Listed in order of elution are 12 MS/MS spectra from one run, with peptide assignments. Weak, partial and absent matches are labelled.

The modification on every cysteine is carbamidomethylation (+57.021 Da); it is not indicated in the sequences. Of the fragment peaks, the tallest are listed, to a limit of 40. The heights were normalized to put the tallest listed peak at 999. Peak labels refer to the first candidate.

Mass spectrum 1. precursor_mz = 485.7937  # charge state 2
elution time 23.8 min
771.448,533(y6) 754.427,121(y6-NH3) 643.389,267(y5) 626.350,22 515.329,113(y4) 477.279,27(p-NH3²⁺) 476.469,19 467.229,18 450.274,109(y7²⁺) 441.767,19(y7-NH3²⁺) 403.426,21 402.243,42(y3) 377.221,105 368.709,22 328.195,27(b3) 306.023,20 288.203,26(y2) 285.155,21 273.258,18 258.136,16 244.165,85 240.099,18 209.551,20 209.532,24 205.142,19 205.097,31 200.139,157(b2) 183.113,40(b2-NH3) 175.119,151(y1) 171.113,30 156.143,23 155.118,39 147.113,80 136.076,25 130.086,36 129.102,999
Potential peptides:
* AKQQLNLR - 0.99
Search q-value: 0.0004
Species: Homo sapiens

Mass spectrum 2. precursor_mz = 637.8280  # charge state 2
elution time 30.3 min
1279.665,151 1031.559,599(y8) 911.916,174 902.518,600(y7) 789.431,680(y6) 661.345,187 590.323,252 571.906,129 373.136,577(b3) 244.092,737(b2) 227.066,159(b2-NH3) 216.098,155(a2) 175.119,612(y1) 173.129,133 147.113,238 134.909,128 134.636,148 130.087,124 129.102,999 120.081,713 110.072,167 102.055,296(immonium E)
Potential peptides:
* NEELAQTWKR - 0.90
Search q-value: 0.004
Species: Homo sapiens

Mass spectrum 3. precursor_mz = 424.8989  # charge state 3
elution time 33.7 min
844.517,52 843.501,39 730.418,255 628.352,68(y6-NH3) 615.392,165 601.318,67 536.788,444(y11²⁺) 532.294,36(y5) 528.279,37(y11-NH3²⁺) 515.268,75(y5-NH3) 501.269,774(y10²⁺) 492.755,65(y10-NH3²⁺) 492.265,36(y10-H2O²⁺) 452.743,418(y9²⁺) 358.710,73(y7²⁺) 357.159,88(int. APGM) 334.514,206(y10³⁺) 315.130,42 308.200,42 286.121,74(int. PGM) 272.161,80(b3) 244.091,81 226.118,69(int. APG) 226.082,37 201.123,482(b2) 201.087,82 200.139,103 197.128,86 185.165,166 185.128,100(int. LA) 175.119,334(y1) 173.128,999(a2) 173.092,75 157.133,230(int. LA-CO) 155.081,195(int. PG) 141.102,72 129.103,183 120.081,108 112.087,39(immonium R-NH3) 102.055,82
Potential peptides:
* SLAPGMALGSGRR - 0.99
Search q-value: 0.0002
Species: Homo sapiens

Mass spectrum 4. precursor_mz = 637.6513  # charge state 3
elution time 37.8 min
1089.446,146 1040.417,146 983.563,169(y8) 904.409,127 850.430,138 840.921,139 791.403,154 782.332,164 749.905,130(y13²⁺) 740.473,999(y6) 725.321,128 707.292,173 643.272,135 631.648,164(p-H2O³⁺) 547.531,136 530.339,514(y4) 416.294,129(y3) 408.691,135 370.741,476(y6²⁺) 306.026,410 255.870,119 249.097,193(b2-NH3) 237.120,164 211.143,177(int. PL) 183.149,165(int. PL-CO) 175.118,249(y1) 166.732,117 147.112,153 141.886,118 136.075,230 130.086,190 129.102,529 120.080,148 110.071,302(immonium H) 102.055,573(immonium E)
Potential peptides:
* QHM(+15.99)DITGEENPLNKLR - 0.90
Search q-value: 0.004
Species: Homo sapiens

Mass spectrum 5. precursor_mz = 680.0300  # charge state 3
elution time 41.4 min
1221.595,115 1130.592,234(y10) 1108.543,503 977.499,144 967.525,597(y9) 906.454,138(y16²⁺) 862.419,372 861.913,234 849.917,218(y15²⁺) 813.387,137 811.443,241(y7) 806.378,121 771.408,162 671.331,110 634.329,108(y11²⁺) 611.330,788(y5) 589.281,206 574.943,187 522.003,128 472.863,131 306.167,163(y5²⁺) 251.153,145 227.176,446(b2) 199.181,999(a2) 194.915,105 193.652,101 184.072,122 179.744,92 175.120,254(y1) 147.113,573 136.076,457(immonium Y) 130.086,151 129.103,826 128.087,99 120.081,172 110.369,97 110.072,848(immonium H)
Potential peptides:
* LLISDTQHYGVTVPHTTR - 0.90
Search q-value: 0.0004
Species: Homo sapiens

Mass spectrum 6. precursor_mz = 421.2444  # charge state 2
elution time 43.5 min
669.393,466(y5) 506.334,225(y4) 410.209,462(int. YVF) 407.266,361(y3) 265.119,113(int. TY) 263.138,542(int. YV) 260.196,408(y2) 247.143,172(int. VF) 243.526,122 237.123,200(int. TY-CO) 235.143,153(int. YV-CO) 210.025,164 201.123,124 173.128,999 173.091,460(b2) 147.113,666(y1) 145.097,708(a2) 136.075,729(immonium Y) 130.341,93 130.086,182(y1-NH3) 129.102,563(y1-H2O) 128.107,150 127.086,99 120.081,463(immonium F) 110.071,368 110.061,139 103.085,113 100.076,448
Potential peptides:
* ATYVFLK - 0.99
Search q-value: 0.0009
Species: Homo sapiens

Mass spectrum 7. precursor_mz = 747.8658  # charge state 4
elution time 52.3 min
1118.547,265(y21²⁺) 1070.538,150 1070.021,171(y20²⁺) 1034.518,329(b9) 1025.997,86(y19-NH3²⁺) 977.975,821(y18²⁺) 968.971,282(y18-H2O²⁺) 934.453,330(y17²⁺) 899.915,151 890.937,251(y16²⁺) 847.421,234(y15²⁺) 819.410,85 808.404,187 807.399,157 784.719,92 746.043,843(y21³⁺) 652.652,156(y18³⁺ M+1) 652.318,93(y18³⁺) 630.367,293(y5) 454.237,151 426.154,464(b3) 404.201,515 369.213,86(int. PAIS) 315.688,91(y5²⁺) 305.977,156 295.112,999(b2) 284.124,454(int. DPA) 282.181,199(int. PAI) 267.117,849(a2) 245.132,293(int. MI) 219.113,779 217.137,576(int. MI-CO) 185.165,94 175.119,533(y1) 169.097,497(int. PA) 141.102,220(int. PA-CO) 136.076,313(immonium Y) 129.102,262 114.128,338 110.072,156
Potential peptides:
* YMMIVDPAISSSGPAGSYRPYDEGLRR - 0.90
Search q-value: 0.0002
Species: Homo sapiens

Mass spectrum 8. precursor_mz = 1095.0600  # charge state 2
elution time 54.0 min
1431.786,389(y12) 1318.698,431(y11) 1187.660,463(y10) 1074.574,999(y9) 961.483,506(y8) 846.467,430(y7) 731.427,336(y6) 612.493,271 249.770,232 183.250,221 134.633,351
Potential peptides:
* AVENGSEALMILDDQTNKLK - 0.90
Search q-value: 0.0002
Species: Homo sapiens

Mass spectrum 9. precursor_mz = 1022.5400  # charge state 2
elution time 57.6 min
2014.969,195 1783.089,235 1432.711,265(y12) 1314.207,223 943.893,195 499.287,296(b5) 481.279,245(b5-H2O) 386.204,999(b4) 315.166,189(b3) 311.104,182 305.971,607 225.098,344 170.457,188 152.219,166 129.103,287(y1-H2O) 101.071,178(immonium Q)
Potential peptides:
* SVQALIKDFQGTPTFTYK - 0.60

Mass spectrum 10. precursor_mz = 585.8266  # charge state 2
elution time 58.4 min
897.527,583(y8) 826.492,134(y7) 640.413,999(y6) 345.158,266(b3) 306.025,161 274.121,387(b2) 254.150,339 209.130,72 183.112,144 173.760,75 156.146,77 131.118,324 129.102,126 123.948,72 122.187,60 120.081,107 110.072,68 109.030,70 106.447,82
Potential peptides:
* LCAWPALLAR - 0.90
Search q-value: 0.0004
Species: Homo sapiens

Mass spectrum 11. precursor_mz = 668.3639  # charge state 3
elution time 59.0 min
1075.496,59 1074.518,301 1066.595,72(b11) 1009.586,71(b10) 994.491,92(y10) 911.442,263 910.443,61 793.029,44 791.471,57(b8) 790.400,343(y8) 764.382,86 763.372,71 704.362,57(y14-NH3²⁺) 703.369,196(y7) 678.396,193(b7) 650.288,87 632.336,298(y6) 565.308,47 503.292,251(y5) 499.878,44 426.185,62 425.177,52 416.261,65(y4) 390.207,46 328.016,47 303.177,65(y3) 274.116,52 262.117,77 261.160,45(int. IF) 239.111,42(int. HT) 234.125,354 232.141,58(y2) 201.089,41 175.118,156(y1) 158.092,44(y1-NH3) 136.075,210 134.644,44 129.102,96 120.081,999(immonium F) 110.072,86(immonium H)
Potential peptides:
* IGAVHTVIFAGFSAESLAGR - 0.99
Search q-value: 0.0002
Species: Homo sapiens
Probably co-isolated: NFYFLEMNTR (2+, m/z 667.81): b2 262.117, y3 390.207, b3 425.177, y5 650.288, y6 763.372, y7 910.443

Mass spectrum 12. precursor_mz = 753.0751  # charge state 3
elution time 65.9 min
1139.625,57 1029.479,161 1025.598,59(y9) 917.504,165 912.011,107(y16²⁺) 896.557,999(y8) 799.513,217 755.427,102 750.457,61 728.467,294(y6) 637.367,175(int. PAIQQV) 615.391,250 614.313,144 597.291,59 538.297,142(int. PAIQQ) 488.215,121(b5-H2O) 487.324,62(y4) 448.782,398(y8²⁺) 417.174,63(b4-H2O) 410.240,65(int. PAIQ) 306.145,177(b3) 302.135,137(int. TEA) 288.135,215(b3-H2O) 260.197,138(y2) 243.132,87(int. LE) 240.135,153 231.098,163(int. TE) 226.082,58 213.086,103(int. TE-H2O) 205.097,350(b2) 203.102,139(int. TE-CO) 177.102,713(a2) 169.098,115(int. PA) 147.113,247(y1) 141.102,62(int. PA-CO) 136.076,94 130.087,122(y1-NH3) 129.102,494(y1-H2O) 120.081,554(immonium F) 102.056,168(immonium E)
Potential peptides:
* GFTEALEKLENEPAIQQVLK - 0.99
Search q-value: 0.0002
Species: Homo sapiens

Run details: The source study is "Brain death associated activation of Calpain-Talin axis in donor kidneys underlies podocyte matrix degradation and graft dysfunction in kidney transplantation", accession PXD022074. Material from Homo sapiens was analysed. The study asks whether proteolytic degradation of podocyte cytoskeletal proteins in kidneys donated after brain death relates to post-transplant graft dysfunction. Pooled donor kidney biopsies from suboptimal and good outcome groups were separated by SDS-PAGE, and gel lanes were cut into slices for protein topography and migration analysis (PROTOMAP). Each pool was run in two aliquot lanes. Sample conditions: run type: fraction series; material: kidney cortex biopsy, pooled; fraction: gel slice 11. Cleaved with trypsin. The mass spectrometer was Q Exactive HF.